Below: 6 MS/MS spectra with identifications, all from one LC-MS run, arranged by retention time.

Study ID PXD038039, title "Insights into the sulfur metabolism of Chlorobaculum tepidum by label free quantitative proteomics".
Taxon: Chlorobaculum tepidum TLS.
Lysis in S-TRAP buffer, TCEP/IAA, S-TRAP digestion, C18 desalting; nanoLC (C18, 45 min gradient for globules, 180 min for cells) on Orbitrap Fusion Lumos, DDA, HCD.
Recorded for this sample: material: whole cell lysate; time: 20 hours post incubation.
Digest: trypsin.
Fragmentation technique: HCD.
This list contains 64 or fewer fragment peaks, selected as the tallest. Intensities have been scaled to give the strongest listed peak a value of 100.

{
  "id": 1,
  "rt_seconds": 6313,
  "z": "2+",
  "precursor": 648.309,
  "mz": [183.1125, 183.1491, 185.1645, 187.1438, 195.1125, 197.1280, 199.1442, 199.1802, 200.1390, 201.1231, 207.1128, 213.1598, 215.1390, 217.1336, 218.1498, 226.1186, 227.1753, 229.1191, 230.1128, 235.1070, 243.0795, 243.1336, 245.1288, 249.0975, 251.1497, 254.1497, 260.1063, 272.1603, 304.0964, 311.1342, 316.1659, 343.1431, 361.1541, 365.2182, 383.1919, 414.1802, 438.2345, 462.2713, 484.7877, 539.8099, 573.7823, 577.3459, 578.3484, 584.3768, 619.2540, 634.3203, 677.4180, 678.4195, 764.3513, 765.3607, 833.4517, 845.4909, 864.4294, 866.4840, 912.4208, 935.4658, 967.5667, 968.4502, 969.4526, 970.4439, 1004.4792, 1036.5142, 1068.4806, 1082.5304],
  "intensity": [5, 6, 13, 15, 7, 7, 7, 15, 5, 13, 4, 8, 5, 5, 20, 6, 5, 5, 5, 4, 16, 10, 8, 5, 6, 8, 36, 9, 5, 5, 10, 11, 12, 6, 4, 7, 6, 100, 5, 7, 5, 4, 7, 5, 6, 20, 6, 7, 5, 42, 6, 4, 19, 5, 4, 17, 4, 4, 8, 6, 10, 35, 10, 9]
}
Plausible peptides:
#1 MQTAVMGDPFAK (confident, 99%)
Mods: none; Monoisotopic mass: 1294.6050 Da
Marked peaks: [(200.1390, "y2-H2O"), (201.1231, "y2-NH3"), (217.1336, "int. PF-CO"), (218.1498, "y2"), (230.1128, "int. QT"), (243.0795, "b2-NH3"), (245.1288, "int. PF"), (254.1497, "int. TAV-H2O"), (260.1063, "b2"), (272.1603, "int. TAV"), (304.0964, "int. MGD"), (316.1659, "int. PFA"), (343.1431, "b3-H2O"), (361.1541, "b3"), (365.2182, "y3"), (414.1802, "b4-H2O"), (462.2713, "y4"), (573.7823, "y11-H2O++"), (634.3203, "y6"), (765.3607, "y7"), (864.4294, "y8"), (935.4658, "y9"), (1036.5142, "y10")]

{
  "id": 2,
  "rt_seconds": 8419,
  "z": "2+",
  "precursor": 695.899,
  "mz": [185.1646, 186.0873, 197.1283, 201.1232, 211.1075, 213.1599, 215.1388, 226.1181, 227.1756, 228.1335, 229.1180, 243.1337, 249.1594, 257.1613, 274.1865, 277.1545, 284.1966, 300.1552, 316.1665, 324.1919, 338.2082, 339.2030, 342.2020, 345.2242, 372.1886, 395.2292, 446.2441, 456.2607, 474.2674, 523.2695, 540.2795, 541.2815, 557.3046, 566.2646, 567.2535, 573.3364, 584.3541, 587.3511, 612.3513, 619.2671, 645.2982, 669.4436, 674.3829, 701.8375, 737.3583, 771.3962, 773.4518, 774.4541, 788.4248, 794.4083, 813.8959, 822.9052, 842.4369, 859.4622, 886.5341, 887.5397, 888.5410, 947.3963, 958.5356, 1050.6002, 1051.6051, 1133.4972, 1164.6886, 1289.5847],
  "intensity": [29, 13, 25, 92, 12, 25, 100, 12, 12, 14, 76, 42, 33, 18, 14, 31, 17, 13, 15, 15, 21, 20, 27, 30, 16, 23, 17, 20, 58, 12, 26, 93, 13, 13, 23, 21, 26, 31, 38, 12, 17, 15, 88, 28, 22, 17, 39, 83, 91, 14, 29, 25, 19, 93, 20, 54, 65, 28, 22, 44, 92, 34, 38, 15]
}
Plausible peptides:
#1 EVIYLVTGEIVR (confident, 99%)
Mods: none; Monoisotopic mass: 1389.7868 Da
Marked peaks: [(201.1232, "a2"), (211.1075, "b2-H2O"), (229.1180, "b2"), (257.1613, "y2-NH3"), (274.1865, "y2"), (324.1919, "b3-H2O"), (342.2020, "b3"), (573.3364, "y5"), (674.3829, "y6"), (773.4518, "y7"), (886.5341, "y8")]

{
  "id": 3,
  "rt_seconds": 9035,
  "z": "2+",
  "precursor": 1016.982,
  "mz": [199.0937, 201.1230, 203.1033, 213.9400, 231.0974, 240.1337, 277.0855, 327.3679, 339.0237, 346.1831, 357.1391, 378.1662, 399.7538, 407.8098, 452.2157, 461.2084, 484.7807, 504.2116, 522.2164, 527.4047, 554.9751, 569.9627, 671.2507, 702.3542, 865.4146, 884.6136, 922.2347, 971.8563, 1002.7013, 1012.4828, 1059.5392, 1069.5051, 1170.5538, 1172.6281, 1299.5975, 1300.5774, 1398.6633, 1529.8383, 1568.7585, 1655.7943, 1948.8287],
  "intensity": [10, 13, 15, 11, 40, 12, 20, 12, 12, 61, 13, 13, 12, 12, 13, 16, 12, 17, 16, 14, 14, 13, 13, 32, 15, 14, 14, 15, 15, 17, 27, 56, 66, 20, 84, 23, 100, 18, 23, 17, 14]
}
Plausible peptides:
#1 TEFSGIVETGFYGLADNGR (confident, 99%)
Mods: none; Monoisotopic mass: 2031.9538 Da
Marked peaks: [(203.1033, "a2"), (231.0974, "b2"), (346.1831, "y3"), (378.1662, "b3"), (461.2084, "y4"), (504.2116, "b5-H2O"), (522.2164, "b5"), (702.3542, "y7"), (865.4146, "y8"), (1012.4828, "y9"), (1069.5051, "y10"), (1170.5538, "y11"), (1299.5975, "y12"), (1398.6633, "y13"), (1568.7585, "y15"), (1655.7943, "y16")]

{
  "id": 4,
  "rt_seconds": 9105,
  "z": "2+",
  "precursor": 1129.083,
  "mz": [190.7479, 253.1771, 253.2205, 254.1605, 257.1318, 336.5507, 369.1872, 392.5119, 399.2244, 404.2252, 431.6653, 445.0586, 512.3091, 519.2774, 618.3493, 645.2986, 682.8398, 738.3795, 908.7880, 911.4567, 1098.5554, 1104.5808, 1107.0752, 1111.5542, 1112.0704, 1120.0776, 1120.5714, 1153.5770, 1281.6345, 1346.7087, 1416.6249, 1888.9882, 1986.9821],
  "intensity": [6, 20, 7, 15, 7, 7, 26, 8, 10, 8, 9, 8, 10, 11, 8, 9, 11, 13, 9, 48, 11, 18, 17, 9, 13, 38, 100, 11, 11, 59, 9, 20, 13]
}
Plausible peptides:
#1 RPDLNSIDLEGATQMVIGTAR (probable, 90%)
Mods: none; Monoisotopic mass: 2256.1532 Da
Marked peaks: [(254.1605, "b2"), (369.1872, "b3"), (404.2252, "y4"), (682.8398, "b13-H2O++"), (911.4567, "b8"), (1104.5808, "y11"), (1120.0776, "p-H2O++"), (1120.5714, "p-NH3++"), (1153.5770, "b10"), (1281.6345, "b12"), (1346.7087, "y13"), (1888.9882, "y18"), (1986.9821, "y19-NH3")]

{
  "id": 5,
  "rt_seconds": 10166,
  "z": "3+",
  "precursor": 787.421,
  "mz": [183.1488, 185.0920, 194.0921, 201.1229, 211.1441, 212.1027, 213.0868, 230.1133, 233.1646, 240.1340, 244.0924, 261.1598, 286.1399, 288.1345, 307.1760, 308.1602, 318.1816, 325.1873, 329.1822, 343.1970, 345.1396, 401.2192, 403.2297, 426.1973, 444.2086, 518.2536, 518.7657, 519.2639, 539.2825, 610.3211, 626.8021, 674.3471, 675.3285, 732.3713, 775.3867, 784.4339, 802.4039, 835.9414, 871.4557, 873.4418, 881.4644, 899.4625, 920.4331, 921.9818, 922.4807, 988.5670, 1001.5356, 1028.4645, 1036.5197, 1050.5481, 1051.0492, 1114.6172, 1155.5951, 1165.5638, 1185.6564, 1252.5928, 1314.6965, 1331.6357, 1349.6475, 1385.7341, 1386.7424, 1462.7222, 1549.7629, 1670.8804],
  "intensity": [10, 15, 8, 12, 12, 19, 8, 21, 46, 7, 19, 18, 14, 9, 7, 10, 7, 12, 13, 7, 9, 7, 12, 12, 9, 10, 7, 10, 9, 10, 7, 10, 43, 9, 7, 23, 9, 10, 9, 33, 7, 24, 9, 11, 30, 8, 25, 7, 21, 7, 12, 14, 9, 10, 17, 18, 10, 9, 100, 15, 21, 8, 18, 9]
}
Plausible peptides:
#1 LFGTVTAGDIAEALKAQGVDIDR (confident, 99%)
Mods: none; Monoisotopic mass: 2359.2383 Da
Marked peaks: [(212.1027, "int. TAG-H2O"), (230.1133, "int. TAG"), (233.1646, "a2"), (244.0924, "int. AGD"), (261.1598, "b2"), (286.1399, "int. GDI"), (318.1816, "b3"), (329.1822, "int. VTAG"), (345.1396, "int. TAGD"), (401.2192, "b4-H2O"), (403.2297, "y3"), (518.2536, "y4"), (674.3471, "y6"), (802.4039, "y7"), (835.9414, "y16++"), (871.4557, "y17++"), (873.4418, "y8"), (921.9818, "y18++"), (1001.5356, "y9"), (1050.5481, "y21++"), (1051.0492, "y21++ M+1"), (1114.6172, "y10"), (1185.6564, "y11"), (1314.6965, "y12"), (1385.7341, "y13"), (1386.7424, "y13 M+1"), (1670.8804, "y16")]

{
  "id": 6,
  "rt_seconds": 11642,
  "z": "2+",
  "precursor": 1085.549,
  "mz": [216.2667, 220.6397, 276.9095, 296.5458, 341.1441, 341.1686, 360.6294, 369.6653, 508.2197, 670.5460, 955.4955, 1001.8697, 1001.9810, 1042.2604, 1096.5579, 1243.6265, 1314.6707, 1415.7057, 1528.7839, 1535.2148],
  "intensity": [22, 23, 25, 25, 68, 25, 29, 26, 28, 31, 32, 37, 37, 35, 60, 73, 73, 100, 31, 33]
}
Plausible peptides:
#1 SLTPENLTAFTMAFATWIR (probable, 90%)
Mods: none; Monoisotopic mass: 2169.0929 Da
Marked peaks: [(341.1441, "int. PEN"), (1096.5579, "y9"), (1243.6265, "y10"), (1314.6707, "y11"), (1415.7057, "y12"), (1528.7839, "y13")]